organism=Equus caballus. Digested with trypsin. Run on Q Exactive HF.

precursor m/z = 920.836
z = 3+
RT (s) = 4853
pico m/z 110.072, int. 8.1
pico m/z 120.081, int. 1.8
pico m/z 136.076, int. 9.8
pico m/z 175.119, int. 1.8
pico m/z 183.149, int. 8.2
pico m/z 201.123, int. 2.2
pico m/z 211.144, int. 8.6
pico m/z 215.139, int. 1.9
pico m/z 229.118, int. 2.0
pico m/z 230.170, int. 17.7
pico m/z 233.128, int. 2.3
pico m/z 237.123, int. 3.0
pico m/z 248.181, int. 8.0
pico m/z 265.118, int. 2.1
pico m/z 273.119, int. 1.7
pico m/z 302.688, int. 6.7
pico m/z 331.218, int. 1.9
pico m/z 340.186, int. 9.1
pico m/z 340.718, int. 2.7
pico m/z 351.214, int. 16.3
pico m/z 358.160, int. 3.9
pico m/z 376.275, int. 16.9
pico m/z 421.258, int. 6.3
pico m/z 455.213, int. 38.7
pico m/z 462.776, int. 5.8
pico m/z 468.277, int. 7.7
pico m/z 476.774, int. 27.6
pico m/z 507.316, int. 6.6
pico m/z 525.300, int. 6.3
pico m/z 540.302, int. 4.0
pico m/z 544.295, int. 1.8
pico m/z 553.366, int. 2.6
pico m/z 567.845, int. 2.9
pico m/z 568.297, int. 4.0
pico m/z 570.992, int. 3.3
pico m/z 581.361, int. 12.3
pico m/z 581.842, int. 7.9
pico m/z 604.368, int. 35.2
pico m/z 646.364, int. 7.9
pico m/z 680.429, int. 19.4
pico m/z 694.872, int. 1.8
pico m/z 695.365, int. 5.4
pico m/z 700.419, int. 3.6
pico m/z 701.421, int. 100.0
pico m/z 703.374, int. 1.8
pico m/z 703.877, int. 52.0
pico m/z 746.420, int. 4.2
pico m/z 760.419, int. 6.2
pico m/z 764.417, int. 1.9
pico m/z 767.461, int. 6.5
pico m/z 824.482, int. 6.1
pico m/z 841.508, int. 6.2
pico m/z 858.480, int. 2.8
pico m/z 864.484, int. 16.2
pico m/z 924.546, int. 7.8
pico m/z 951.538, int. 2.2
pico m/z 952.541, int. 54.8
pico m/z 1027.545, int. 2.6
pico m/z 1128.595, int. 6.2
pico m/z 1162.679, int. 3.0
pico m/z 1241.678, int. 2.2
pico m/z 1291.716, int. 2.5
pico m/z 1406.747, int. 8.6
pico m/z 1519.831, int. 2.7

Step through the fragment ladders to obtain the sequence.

For precursor m/z 920.836 and charge 3+: neutral mass 2759.486 Da.

Take water plus a proton (19.018) as the start and read the y series from the C-terminus:
y1 376.275: +357.257 = K(+229.16)
y2 507.316: +131.041 = M
y3 604.368: +97.052 = P
y4 701.421: +97.053 = P
y5 864.484: +163.063 = Y
y6 1027.545: +163.061 = Y
y7 1128.595: +101.050 = T
y8 1241.678: +113.083 = L/I
From: last y ion; to: whole peptide (MH+); difference: 1518.82 = a stretch of undetermined residues

The b series is read from the N-terminus and starts from a proton (1.007):
b1 331.218: +330.211 = T with the terminal +229.16
b2 468.277: +137.059 = H
b3 581.361: +113.084 = L/I
b4 680.429: +99.068 = V
b5 767.461: +87.032 = S
b6 824.482: +57.021 = G
b7 952.541: +128.059 = Q
b9 1162.679: +210.138 = a gap (could be L/I + P, in either order)
b10 1291.716: +129.037 = E
b11 1406.747: +115.031 = D
b12 1519.831: +113.084 = L/I

Combined: [TMT6plex]-THLVSGQ<gap 210.138>EDLLTYYPPMK[TMT6plex]. These steps give only the mass of each gap. Mass does not tell L from I, so L stands for either.

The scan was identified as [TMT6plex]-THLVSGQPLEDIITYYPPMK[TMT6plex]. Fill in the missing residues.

PL weighs 210.137, for the gap of 210.138.
Its calculated mass is 2759.497 Da, and the precursor gives 2759.486.

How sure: 0.99
Assigned peaks: 110.072 = immonium H | 136.076 = immonium Y | 183.149 = internal PL-CO | 201.123 = internal DI-CO | 211.144 = internal PL | 215.139 = internal IT | 229.118 = internal DI | 230.170 = intact tag | 237.123 = internal TY-CO | 265.118 = internal TY | 273.119 = internal SGQ | 302.688 = y3(2+) | 331.218 = b1 | 340.186 = internal PLE | 340.718 = b4(2+) | 351.214 = y4(2+) | 358.160 = internal LED | 376.275 = y1 | 455.213 = internal PLED | 468.277 = b2 | 476.774 = b7(2+) | 507.316 = y2 | 525.300 = b8(2+) | 553.366 = a3 | 568.297 = internal PLEDI | 581.361 = b3 | 581.842 = b9(2+) | 604.368 = y3 | 646.364 = b10(2+) | 680.429 = b4 | 694.872 = b11-H2O(2+) | 695.365 = b11-NH3(2+) | 701.421 = y4 | 703.877 = b11(2+) | 760.419 = b12(2+) | 767.461 = b5 | 824.482 = b6 | 858.480 = b14-H2O(2+) | 864.484 = y5 | 924.546 = a7 | 952.541 = b7 | 1027.545 = y6 | 1128.595 = y7 | 1162.679 = b9 | 1241.678 = y8 | 1291.716 = b10 | 1406.747 = b11 | 1519.831 = b12